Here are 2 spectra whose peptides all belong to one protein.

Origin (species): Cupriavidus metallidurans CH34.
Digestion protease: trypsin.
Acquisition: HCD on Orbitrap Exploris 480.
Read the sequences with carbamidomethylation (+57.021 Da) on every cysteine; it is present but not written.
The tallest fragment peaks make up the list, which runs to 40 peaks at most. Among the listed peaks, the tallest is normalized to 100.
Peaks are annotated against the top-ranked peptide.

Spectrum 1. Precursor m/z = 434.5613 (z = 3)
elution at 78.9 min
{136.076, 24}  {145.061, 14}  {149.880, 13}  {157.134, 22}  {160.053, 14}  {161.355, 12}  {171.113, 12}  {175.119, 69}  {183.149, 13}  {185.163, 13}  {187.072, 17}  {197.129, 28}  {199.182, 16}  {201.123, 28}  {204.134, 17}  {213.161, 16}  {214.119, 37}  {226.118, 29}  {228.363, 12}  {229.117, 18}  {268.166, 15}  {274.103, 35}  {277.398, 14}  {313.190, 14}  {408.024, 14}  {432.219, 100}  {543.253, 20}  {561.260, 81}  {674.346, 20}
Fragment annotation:
| m/z | ion |
|---|---|
| 175.119 | y1+ +R |
| 432.219 | y4+ +GAE |
| 561.260 | y5+ +E |
| 674.346 | y6+ +L |
| 145.061 | b2+ +SG |
| 274.103 | b3+ +E |
| 543.253 | y5-H2O+ |
| 185.163 | internal-VL-CO |
| 187.072 | internal-GE |
| 201.123 | internal-EV-CO |
| 213.161 | internal-VL |
| 229.117 | internal-EV |
Possible peptides:
1. SGEVLAALEGAER (high)

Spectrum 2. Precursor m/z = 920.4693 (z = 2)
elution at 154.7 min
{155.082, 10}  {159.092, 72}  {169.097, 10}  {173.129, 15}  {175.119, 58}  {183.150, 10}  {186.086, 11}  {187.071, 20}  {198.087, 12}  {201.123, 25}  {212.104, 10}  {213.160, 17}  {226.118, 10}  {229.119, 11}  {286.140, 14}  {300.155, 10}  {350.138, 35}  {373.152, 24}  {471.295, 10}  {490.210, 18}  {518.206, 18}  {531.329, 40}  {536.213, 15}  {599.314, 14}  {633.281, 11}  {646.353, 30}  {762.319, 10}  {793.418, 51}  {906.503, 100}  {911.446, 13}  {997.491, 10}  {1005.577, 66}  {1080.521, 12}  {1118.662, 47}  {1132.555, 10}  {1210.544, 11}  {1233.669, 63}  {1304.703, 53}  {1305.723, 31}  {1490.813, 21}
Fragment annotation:
| m/z | ion |
|---|---|
| 175.119 | y1+ +R |
| 531.329 | y5+ |
| 646.353 | y6+ +D |
| 793.418 | y7+ +F |
| 906.503 | y8+ +L |
| 1005.577 | y9+ +V |
| 1118.662 | y10+ +L |
| 1233.669 | y11+ +D |
| 1304.703 | y12+ +A |
| 1490.813 | y13+ +W |
| 187.071 | b2+ +EG |
| 350.138 | b3+ +Y |
| 536.213 | b4+ +W |
| 518.206 | b4-H2O+ |
| 911.446 | p-H2O++ |
| 201.123 | internal-DL-CO |
| 213.160 | internal-LV |
| 229.119 | internal-DL |
| 300.155 | internal-ADL |
| 373.152 | internal-WAD |
| 159.092 | immonium W |
Possible peptides:
1. EGYWADLVLFDAATIR (high)

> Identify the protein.
D-aminoacylase (N-acyl-D-amino-acid deacylase) (Rmet_4772, Q1LDZ2).

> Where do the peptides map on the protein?
SGEVLAALEGAER (263-275), EGYWADLVLFDAATIR (424-439).

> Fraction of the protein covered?
A total of 29 of 487 residues (6%).